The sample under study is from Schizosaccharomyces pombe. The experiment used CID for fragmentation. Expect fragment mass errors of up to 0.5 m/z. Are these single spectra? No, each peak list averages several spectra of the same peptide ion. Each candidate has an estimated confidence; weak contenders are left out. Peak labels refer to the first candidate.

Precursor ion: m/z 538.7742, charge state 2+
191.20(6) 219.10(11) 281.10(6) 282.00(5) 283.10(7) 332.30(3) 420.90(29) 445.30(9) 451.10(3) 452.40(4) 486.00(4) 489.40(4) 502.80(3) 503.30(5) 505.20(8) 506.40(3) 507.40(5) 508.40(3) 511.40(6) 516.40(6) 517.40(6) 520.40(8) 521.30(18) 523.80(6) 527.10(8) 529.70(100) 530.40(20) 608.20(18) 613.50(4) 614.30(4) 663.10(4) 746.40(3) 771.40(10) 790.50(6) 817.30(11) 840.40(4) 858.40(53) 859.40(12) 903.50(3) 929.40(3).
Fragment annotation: 332.30 -> y3, 445.30 -> y4, 608.20 -> y5, 771.40 -> y6, 858.40 -> y7, 929.40 -> y8, 219.10 -> b2, 840.40 -> y7-H2O, 420.90 -> y7-H2O++, 451.10 -> b4-H2O, 614.30 -> b5-H2O, 191.20 -> a2, 529.70 -> parent-H2O++, 859.40 -> y7 isotope
Proposed peptide: FASYYLQGK
ID confidence: 99%
Modifications: none
Molecular formula: C52H73N11O14
Calculated monoisotopic mass: 1075.5338 Da
Matched intensity: 61%
Backbone bonds with an ion: 6 of 8